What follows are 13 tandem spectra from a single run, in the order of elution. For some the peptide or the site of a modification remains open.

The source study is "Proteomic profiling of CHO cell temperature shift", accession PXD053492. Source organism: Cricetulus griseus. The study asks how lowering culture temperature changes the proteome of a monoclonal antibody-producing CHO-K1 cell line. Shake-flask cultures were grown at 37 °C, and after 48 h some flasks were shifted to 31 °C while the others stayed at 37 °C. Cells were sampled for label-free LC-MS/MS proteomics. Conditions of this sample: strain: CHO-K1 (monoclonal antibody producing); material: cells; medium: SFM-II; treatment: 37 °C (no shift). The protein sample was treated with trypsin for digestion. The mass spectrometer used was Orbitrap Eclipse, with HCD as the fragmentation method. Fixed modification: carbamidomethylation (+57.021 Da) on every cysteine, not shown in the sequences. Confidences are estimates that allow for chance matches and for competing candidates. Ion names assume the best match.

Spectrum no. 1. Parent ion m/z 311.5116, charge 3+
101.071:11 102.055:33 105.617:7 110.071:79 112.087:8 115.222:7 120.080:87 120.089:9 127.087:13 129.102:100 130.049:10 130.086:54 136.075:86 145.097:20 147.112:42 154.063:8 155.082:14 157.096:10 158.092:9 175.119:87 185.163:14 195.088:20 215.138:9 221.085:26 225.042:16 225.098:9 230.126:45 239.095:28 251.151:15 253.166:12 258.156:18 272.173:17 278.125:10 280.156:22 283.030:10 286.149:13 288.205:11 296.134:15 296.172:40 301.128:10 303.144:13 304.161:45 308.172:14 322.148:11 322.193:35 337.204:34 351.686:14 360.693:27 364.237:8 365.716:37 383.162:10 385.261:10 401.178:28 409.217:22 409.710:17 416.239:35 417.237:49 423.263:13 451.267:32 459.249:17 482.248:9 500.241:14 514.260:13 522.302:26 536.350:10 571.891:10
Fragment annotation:
mz,ion
101.07,Q immonium
102.06,E immonium
112.09,R-NH3 immonium
158.09,y1-NH3
175.12,y1
288.21,y2
365.72,y6 2+
416.24,y7 2+
500.24,b5-NH3
Assignment: TTEGKQIR
Conf.: moderate, 65%
Could also be: another sequence or form (very weak, 35%)

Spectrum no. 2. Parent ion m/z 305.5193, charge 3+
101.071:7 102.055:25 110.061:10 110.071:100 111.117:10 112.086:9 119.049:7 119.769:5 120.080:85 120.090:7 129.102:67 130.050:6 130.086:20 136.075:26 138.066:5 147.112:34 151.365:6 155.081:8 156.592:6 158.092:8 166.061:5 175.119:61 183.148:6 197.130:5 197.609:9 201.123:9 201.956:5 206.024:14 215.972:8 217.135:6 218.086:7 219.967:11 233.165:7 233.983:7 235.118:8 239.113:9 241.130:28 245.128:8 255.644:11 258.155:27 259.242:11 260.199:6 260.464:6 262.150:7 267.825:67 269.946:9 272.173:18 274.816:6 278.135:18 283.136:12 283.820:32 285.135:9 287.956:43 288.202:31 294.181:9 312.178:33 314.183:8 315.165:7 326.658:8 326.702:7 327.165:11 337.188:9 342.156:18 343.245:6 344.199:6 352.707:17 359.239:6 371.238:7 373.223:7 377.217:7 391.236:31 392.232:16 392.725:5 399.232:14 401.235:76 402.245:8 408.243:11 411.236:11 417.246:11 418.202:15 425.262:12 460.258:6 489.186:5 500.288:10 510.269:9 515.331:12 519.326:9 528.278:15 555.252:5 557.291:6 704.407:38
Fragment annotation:
mz,ion
101.07,Q immonium
120.08,F immonium
129.10,y1-H2O
130.09,y1-NH3
147.11,y1
183.15,a2
267.83,y7 3+
294.18,y2
314.18,int GQK
352.71,y6 2+
373.22,y3-H2O
391.24,y3
392.73,y7-NH3 2+
401.24,y7 2+
411.24,int PGQK
519.33,y4
704.41,y6
Assignment: LPGQKPFK
Conf.: very strong, 99%
Could also be: nothing close
Mods: none
Matched intensity: 34%

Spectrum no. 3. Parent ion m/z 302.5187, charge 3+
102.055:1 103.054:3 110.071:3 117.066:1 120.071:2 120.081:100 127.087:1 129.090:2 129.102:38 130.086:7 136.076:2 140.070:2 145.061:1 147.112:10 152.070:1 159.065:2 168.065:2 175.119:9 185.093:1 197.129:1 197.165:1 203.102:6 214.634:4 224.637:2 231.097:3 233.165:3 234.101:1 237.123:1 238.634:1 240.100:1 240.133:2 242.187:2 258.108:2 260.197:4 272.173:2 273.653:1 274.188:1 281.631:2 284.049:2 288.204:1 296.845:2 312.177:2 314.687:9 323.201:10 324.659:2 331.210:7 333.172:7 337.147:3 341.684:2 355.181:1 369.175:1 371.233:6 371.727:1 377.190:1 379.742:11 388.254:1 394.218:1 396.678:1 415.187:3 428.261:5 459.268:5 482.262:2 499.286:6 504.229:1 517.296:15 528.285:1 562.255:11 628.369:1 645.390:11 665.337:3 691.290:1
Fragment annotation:
mz,ion
102.06,E immonium
120.08,F immonium
129.10,y1-H2O
130.09,y1-NH3
147.11,y1
233.17,a2
242.19,y2-H2O
258.11,int EQ
260.20,y2
296.85,precursor-NH3 3+
314.69,y5-NH3 2+
323.20,y5 2+
371.23,y3-NH3
379.74,y6 2+
388.25,y3
499.29,y4-H2O
517.30,y4
628.37,y5-NH3
645.39,y5
Assignment: FLKEQIK
Conf.: very strong, 99%
Could also be: nothing close
Mods: none
Matched intensity: 66%
Probably co-isolated: KGHAVGDIPGVR [z=4] - y1 175.12, y2 274.19, y3 331.21, b4 394.22, y4 428.26, b7 665.34

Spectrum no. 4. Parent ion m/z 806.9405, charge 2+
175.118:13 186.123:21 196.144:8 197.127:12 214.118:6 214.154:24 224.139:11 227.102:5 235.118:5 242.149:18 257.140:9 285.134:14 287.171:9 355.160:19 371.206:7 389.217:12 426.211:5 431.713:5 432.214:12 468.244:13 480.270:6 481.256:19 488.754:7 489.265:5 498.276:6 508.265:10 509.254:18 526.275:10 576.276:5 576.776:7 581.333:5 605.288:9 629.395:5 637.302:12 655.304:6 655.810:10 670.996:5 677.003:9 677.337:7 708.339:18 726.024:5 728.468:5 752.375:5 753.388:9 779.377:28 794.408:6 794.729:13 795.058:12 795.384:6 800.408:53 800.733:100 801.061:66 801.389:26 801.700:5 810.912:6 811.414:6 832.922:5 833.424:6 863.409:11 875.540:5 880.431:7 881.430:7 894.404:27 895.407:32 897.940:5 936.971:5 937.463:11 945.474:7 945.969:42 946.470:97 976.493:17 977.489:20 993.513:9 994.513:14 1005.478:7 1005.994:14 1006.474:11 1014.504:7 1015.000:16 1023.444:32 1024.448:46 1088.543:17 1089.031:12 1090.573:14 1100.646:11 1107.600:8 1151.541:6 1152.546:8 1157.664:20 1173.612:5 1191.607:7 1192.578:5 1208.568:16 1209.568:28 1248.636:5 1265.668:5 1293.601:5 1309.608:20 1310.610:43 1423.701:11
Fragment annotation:
mz,ion
186.12,a2
214.12,b2
629.40,y6
728.47,y7
875.54,y8
1100.65,y10
1157.66,y11
Assignment: VNNQGPQFVNGVIVK
Conf.: strong, 90%
Could also be: nothing close
Mods: none
Matched intensity: 5%
Probably co-isolated: QLFHPEQLITGKEDAANNYAR [z=3] - y1 175.12, b2 242.15, b3 389.22, b4 526.28, y5 637.30, y6 708.34, b6 752.38, y7 779.38, b7 880.43, y8 894.40, b8 993.51, y9 1023.44, y10 1151.54, y11 1208.57, y12 1309.61

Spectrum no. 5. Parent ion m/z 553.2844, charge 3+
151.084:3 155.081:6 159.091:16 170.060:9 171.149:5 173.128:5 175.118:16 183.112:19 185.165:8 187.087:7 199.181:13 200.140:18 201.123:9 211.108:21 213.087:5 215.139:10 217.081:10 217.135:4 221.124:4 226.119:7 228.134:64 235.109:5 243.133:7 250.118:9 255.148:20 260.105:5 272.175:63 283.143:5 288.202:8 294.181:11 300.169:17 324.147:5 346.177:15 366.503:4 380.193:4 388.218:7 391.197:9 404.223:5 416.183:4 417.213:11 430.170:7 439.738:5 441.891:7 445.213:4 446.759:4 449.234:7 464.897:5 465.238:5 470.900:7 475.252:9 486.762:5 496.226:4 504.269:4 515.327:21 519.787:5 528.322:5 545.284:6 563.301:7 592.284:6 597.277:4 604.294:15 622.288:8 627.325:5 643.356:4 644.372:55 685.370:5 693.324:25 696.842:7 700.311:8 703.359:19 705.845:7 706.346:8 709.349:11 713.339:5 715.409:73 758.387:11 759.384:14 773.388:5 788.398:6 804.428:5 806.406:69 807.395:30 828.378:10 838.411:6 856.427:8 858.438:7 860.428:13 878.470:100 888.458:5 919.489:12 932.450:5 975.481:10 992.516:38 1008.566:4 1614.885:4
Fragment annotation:
mz,ion
346.18,b6-H2O 2+
380.19,b3
388.22,y4
475.25,y5
604.29,y6
703.36,y7
709.35,b6
838.41,b7-H2O
856.43,b7
Assignment: EHIIDTFVVESPSGK
Conf.: strong, 90%
Could also be: nothing close
Mods: none
Matched intensity: 8%
Probably co-isolated: WIIATENMK [z=2] - b2 300.17, y5 622.29, y6 693.32, y7 806.41, y8 919.49

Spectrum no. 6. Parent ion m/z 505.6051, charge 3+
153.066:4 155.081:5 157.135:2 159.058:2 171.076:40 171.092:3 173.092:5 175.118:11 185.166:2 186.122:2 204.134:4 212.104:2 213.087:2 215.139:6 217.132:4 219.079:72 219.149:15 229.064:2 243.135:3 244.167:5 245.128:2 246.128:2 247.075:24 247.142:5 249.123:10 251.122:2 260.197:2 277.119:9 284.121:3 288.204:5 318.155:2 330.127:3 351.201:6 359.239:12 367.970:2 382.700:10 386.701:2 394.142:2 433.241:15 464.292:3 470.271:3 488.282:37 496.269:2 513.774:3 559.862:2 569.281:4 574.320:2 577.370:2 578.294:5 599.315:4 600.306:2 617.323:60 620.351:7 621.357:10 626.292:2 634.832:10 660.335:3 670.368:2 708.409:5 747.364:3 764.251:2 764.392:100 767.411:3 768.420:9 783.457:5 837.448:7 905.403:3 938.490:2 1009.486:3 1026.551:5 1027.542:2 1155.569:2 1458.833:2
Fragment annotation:
mz,ion
219.15,a2
247.14,b2
260.20,y2
513.77,y8 2+
569.28,y9-H2O 2+
578.29,y9 2+
600.31,b5-H2O
634.83,y10 2+
670.37,y5
783.46,y6
1026.55,y8
1155.57,y9
Assignment: FVIEENLHCIIK
Conf.: strong, 90%
Could also be: nothing close
Mods: only the fixed ones
Matched intensity: 10%
Probably co-isolated: DMFEEALR [z=2] - y1 175.12, b2 247.08, y2 288.20, y3 359.24, b3 394.14, y4 488.28, y5 617.32, y6 764.39

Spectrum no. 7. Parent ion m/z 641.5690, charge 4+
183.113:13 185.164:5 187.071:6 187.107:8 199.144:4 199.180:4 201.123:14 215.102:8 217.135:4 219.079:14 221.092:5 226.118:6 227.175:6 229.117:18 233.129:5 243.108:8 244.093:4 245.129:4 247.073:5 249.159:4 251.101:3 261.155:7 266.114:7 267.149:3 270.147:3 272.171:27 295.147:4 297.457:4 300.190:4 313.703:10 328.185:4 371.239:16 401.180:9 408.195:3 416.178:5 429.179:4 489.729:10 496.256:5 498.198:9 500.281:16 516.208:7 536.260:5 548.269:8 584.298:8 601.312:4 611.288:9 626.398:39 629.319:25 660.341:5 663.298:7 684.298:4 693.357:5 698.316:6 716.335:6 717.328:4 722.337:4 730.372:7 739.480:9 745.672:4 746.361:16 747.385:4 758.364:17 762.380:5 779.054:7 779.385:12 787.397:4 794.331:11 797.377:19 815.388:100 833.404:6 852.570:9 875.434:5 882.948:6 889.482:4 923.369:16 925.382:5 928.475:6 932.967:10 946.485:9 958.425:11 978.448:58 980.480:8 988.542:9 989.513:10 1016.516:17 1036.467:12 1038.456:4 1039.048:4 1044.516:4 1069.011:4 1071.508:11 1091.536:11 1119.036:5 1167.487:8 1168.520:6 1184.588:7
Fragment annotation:
mz,ion
201.12,a2
229.12,b2
261.16,y2
300.19,a3
328.19,b3
548.27,y5
663.30,y6
779.05,y20 3+
779.39,y20 3+ M+1
794.33,y7
882.95,y15 2+
923.37,y8
1036.47,y9
1069.01,y18 2+
1167.49,y10
Assignment: LDVVDQEKIDKLMIEMDGTENK
Conf.: strong, 90%
Could also be: nothing close
Mods: none
Matched intensity: 15%
Probably co-isolated: EGPYSISVLYGEEEVPR [z=3] - b2 187.07, y2 272.17, y3 371.24, y4 500.28, y5 629.32, y6 758.36, y7 815.39, b8 833.40, b9 946.49, y8 978.45, y9 1091.54

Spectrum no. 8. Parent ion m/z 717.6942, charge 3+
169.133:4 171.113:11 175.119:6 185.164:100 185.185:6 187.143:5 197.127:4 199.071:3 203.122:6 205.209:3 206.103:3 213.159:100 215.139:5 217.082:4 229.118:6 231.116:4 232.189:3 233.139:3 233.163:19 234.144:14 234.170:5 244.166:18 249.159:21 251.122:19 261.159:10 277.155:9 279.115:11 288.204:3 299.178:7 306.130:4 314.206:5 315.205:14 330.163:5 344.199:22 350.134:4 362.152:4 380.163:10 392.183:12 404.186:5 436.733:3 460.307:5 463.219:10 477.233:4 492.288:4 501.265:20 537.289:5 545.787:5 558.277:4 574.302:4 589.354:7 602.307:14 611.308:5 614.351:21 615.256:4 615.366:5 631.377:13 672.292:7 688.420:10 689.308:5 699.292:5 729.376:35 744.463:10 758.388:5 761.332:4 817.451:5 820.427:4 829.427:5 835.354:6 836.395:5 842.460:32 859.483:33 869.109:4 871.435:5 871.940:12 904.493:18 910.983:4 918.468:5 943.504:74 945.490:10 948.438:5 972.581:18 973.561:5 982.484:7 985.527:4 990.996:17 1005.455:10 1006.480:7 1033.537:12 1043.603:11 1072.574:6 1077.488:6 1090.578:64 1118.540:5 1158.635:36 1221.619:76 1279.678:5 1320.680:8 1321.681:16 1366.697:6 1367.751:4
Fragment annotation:
mz,ion
171.11,b2
234.14,y2
460.31,y4
589.35,y5
672.29,b6
688.42,y6
817.45,y7
904.49,y8
910.98,y16 2+
982.48,y17-NH3 2+
991.00,y17 2+
1005.46,b9
1033.54,y9
1118.54,b10
1366.70,y12
Assignment: AVCGFHLGYLESEVELISK
Conf.: strong, 90%
Could also be: nothing close
Mods: only the fixed ones
Matched intensity: 11%
Probably co-isolated: IVMFTIDIGEAPK [z=2] - b2 213.16, y2 244.17, b3 344.20, y5 501.27, y6 614.35, y7 729.38, b7 820.43, y8 842.46, y9 943.50, y10 1090.58, y11 1221.62, y12 1320.68

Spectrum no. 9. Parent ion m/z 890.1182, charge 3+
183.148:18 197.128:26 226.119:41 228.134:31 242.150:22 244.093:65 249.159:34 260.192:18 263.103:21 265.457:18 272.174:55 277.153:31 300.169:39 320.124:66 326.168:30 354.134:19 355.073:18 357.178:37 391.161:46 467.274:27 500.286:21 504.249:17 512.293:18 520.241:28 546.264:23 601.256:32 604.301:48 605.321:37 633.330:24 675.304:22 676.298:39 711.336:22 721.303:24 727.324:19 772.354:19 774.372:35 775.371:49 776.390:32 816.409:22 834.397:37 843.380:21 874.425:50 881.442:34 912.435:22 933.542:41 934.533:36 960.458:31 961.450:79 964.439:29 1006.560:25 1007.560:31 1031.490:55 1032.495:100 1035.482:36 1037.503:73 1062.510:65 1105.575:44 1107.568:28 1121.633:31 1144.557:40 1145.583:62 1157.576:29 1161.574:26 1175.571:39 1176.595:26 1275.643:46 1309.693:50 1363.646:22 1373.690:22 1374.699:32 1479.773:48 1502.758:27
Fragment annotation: nothing assigned
Assignment: not identified
Several fragments fit a peptide of similar m/z: YLQDLLAWVEENQR [z=2] - b2 277.15, b4 520.24, y4 546.26, y5 675.30, y6 774.37, y7 960.46, y8 1031.49

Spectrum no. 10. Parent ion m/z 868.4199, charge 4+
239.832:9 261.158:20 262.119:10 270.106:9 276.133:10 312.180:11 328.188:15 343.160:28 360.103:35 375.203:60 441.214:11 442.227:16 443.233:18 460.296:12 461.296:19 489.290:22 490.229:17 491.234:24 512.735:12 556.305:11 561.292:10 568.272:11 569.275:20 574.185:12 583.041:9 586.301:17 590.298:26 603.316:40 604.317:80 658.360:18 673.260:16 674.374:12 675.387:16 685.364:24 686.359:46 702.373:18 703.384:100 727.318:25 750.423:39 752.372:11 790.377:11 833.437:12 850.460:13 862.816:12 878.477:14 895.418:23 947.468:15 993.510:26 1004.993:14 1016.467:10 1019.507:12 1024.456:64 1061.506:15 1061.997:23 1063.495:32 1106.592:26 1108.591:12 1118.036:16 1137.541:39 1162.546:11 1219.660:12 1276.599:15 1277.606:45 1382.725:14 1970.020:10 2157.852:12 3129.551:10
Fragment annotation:
mz,ion
312.18,y2
328.19,int VLD
343.16,int LDN
441.21,y3
442.23,int VLDN
727.32,b7
750.42,y6
878.48,y7
895.42,b9
993.51,y8
1024.46,b10
1061.51,y17 2+
1106.59,y9
1118.04,y18 2+
1137.54,b11
1219.66,y10
1382.73,y11
Assignment: IPGQTDDPAELVLDNYDTMYLLDQPVLEHR
Conf.: strong, 90%
Could also be: nothing close
Mods: none
Matched intensity: 27%

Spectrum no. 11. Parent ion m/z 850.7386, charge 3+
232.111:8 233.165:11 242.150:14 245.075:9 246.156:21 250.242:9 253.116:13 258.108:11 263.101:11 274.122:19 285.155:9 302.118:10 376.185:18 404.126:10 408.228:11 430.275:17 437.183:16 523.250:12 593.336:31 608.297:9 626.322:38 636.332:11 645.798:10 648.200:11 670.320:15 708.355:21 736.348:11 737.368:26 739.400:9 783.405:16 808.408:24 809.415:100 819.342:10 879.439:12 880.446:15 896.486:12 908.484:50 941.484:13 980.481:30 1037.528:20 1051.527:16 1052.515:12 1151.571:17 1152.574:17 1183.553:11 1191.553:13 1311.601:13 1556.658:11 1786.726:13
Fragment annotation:
mz,ion
245.08,int DE
246.16,y2
263.10,b2
376.19,b3
408.23,int LFF
430.28,y4
523.25,b4
593.34,y5
670.32,b5
708.36,y6
783.41,b6
809.42,y7
896.49,b7
908.48,y8
1037.53,y9
1151.57,y10
1152.57,y10 M+1
1311.60,y11
Assignment: FDLFFILVDECNEVTDYAIAR
Conf.: very strong, 99%
Could also be: nothing close
Mods: only the fixed ones
Matched intensity: 49%

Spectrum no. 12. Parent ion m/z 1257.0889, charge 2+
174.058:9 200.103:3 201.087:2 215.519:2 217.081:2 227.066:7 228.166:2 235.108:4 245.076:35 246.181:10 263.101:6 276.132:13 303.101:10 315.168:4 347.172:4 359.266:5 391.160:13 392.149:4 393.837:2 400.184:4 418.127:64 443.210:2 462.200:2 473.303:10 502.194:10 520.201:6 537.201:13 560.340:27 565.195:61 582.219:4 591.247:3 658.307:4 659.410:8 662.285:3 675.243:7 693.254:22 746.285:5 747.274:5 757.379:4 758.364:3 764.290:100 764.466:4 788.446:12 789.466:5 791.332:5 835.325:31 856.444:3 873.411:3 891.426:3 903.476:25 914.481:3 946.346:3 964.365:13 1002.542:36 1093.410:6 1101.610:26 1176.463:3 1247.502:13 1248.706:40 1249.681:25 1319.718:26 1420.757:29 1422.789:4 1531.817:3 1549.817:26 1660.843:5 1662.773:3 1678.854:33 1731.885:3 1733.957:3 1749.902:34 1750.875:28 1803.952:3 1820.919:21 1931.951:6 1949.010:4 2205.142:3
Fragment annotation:
mz,ion
174.06,b1
200.10,int QA
201.09,int AE
217.08,int ED-CO
227.07,int ED-H2O
235.11,int DF-CO
245.08,int ED
246.18,y2
263.10,int DF
276.13,int FQ
303.10,b2
315.17,int SNI
347.17,int FQA
359.27,y3
391.16,int DFQ
400.18,int QAAE
418.13,b3
443.21,int VVDE
462.20,int DFQA
473.30,y4
520.20,int EDFQ
537.20,a4
560.34,y5
565.20,b4
659.41,y6
675.24,b5-H2O
693.25,b5
746.29,b6-H2O
747.27,b6-NH3
764.29,b6
788.45,y7
835.33,b7
903.48,y8
946.35,b8-H2O
964.37,b8
1002.54,y9
1093.41,b9
1101.61,y10
1176.46,b10-H2O
1247.50,b11-H2O
1319.72,y12
1420.76,y13
1531.82,y14-H2O
1549.82,y14
1660.84,y15-H2O
1678.85,y15
1731.89,y16-H2O
1749.90,y16
1820.92,y17
1931.95,y18-NH3
1949.01,y18
Assignment: (ac)-MEDFQAAEETAFVVDEVSNIVK
Conf.: very strong, 99%
Could also be: nothing close
Mods: acetylation on the N-terminus
Matched intensity: 82%

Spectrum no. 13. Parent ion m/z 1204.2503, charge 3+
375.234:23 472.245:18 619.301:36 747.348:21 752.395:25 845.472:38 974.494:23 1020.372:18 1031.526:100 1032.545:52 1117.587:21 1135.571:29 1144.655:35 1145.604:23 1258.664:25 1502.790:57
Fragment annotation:
mz,ion
375.23,y3
619.30,y5
747.35,b6
845.47,y7
1031.53,y9
1135.57,b9
1258.66,y11
1502.79,y13
Assignment: ELVEEFLQFVQLDNDSSDPFNLGELLDELSR
Conf.: strong, 90%
Could also be: nothing close
Mods: none
Matched intensity: 61%